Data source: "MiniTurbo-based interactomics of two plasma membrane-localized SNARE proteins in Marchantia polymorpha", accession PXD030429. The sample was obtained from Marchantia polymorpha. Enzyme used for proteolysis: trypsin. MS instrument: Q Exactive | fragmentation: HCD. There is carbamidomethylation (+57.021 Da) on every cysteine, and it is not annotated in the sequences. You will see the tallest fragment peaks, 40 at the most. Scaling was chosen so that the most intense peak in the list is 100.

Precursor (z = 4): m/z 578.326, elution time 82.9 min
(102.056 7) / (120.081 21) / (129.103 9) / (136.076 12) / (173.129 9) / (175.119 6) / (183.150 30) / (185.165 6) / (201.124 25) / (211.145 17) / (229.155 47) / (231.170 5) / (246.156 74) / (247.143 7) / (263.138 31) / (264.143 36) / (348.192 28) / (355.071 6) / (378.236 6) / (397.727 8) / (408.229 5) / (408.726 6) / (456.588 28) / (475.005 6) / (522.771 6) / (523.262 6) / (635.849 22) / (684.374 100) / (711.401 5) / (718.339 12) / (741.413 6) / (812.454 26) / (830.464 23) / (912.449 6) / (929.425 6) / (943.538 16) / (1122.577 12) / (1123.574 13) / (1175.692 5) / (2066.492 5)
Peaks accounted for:
m/z 175.119: y1 +R
m/z 246.156: y2 +A
m/z 408.229: y7++
m/z 635.849: y11++
m/z 684.374: y12++ +P
m/z 456.588: y12+++
m/z 830.464: b8
m/z 711.401: b7-H2O
m/z 812.454: b8-H2O
m/z 183.150: internal-LP-CO
m/z 211.145: internal-LP
Best hit: KGLLTDTTLPLLNDNALRDAR
Estimated confidence: 0.90
Modified residues: none; Calculated mass: 2309.2703 Da; Cleavages seen: 6 of 20; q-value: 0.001; Protein match: SAM domain-containing protein (AXG93_223s1130, A0A176W5G7); Protein's organism: Marchantia polymorpha